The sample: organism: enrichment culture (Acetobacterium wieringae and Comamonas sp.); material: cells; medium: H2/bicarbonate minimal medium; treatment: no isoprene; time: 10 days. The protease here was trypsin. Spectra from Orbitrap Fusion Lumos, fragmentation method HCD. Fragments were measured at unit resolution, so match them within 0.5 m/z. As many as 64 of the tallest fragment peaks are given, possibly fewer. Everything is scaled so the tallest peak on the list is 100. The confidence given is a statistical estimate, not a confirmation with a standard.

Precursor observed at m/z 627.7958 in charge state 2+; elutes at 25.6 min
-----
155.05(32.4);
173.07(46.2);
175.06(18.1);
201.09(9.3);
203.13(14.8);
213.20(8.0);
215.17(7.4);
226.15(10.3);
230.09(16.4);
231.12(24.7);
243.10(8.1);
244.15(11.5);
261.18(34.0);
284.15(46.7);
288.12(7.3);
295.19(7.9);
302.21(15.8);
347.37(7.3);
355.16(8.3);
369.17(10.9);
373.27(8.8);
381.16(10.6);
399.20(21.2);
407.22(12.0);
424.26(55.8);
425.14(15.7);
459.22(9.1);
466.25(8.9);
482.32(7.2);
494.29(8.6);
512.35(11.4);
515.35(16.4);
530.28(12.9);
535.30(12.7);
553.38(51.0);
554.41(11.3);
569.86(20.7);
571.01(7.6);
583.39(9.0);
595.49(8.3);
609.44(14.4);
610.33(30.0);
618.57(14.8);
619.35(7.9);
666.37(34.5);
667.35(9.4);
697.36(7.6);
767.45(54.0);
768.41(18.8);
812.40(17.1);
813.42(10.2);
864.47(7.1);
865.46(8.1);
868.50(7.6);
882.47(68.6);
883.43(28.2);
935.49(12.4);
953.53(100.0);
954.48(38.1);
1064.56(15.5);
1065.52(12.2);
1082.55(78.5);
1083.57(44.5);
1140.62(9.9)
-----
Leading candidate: ATEADTLEYNK, near certain, 99%
Modifications: none
Molecular formula: C53H83N13O22
Precursor mass error: -0.4 ppm
Cleavages seen: 8 of 10
Neutral mass: 1253.577 Da
Residues whose order the peaks leave open: A1-T2, N10-K11
Peak identities: 155.05 = b2-18 | 173.07 = b2 | 243.10 = y2-18 | 244.15 = y2-17 | 261.18 = y2 | 284.15 = b3-18 | 302.21 = b3 | 355.16 = b4-18 | 373.27 = b4 | 407.22 = y3-17 | 424.26 = y3 | 425.14 = y3 M+1 | 535.30 = y4-18 | 553.38 = y4 | 554.41 = y4 M+1 | 666.37 = y5 | 667.35 = y5 M+1 | 767.45 = y6 | 768.41 = y6 M+1 | 864.47 = y7-18 | 865.46 = y7-17 | 882.47 = y7 | 883.43 = y7 M+1 | 935.49 = y8-18 | 953.53 = y8 | 954.48 = y8 M+1 | 1064.56 = y9-18 | 1082.55 = y9 | 1083.57 = y9 M+1